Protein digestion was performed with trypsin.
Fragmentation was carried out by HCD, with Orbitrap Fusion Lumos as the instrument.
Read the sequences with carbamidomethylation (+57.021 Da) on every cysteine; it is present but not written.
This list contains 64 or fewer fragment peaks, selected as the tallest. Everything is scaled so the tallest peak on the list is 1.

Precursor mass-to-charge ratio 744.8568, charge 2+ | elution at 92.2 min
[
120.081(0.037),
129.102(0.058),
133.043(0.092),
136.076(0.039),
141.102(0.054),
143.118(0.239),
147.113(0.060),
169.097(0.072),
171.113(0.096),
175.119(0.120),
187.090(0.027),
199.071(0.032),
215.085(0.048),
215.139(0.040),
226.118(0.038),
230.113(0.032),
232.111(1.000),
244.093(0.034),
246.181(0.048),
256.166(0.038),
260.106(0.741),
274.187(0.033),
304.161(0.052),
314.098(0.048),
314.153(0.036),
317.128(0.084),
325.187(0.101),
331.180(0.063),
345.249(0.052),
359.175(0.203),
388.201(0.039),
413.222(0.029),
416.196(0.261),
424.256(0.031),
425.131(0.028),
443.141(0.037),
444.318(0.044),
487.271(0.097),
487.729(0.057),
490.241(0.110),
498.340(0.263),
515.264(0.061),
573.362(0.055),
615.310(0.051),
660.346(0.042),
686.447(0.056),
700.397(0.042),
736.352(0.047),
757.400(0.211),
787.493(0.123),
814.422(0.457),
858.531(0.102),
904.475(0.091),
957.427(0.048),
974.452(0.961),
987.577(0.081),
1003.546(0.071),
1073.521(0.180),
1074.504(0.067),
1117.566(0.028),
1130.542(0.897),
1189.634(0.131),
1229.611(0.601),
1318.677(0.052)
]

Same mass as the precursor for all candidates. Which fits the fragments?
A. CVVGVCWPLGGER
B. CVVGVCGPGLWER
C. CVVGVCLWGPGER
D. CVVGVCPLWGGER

B - CVVGVCGPGLWER. Matched b and y ion counts: 13 for A, 16 for B, 13 for C and 13 for D.

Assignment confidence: 99%
Identified fragments:
133.043 a1
143.118 internal GL-CO
171.113 internal GL
175.119 y1
232.111 a2
256.166 internal VVG
260.106 b2
304.161 y2
317.128 internal GVC
325.187 internal GPGL
331.180 a3
359.175 b3
388.201 a4
416.196 b4
487.271 a5
487.729 y8(2+)
490.241 y3
515.264 b5
615.310 y11(2+)
660.346 y5
736.352 p-NH3(2+)
757.400 y6
814.422 y7
957.427 y8-NH3
974.452 y8
1073.521 y9
1130.542 y10
1229.611 y11